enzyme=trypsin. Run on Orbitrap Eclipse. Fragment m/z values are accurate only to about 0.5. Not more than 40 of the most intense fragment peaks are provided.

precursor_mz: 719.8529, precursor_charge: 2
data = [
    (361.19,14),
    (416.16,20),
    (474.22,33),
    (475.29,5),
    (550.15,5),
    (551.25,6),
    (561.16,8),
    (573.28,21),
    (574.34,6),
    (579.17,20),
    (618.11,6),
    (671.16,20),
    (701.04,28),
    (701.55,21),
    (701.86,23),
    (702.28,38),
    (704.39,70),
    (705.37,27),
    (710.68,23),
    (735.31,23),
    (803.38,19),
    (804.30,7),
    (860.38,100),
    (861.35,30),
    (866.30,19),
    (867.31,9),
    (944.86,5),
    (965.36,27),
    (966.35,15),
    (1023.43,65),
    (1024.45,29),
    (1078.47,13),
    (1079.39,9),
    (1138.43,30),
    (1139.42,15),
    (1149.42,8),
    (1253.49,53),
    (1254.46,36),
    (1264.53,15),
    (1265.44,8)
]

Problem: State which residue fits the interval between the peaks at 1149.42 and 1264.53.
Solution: The gap equals 115.11 and corresponds to aspartate (D), which has a residue mass of 115.03.

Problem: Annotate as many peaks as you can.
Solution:
  361.19 y3 +ADR
  474.22 y4 +L
  573.28 y5 +V
  704.39 y6 +M
  803.38 y7 +V
  860.38 y8 +G
  1023.43 y9 +Y
  1138.43 y10 +D
  1253.49 y11 +D
  416.16 b4
  579.17 b5 +Y
  735.31 b7 +GV
  866.30 b8 +M
  965.36 b9 +V
  1078.47 b10 +L
  1149.42 b11 +A
  1264.53 b12 +D
  561.16 b5-H2O
  618.11 b6-H2O
  551.25 a5
  710.68 parent-H2O^2+
  475.29 y4 M+1
  574.34 y5 M+1
  705.37 y6 M+1
  804.30 y7 M+1
  861.35 y8 M+1
  867.31 b8 M+1
  966.35 b9 M+1
  1024.45 y9 M+1
  1079.39 b10 M+1
  1139.42 y10 M+1
  1254.46 y11 M+1
  1265.44 b12 M+1

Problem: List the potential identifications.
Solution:
#1 GKDDYGVMVLADR, probability 0.99

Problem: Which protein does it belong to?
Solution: General transcription and DNA repair factor IIH helicase subunit XPD/RAD3 (RAD3, P06839), residues 672 to 684.